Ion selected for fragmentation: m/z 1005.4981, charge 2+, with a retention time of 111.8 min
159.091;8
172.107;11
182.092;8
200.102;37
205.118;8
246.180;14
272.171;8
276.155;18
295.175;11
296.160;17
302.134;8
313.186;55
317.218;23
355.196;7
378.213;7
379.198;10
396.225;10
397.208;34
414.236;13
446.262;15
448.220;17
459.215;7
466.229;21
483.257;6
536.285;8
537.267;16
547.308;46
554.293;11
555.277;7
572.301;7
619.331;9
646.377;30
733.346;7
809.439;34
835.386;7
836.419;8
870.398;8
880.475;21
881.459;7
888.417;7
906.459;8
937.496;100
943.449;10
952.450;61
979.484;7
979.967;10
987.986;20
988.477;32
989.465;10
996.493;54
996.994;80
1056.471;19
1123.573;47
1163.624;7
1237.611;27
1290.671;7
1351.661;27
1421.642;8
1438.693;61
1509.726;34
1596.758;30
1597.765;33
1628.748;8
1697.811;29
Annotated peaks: {"imm(W)": 159.091, "a2": 172.107, "b2-H2O": 182.092, "b2": 200.102, "y2": 246.180, "b3-H2O": 295.175, "b3-NH3": 296.160, "internal TEA": 302.134, "b3": 313.186, "y3": 317.218, "b4-H2O": 396.225, "b4-NH3": 397.208, "b4": 414.236, "y4": 446.262, "b5-H2O": 483.257, "y5": 547.308, "b6-H2O": 554.293, "b6-NH3": 555.277, "b6": 572.301, "y6": 646.377, "y7": 809.439, "b9-NH3": 870.398, "y8": 880.475, "y9": 937.496, "prec-H2O++": 996.493, "prec-NH3++": 996.994, "b10-NH3": 1056.471, "y10": 1123.573, "y11": 1237.611, "y12": 1351.661, "y13": 1438.693, "y14": 1509.726, "y15": 1596.758, "y15 isotope": 1597.765, "y16": 1697.811}
Leading candidate: QALTSASNNWGAYVTEAVK
Posterior probability: 99%
Modified residues: none
Formula: C88H136N24O30
Theoretical neutral mass: 2008.9854 Da
Error: -1.9 ppm
Bonds covered: 16 of 18
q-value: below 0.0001
Organism: Enterocloster citroniae

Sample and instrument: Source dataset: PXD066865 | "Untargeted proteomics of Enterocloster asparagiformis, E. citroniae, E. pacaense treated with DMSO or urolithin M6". Sample conditions: material: cell lysate; treatment: vehicle (DMSO); time: 4 h. Cleavage enzyme: trypsin. Tandem mass spectra were obtained on Orbitrap Fusion.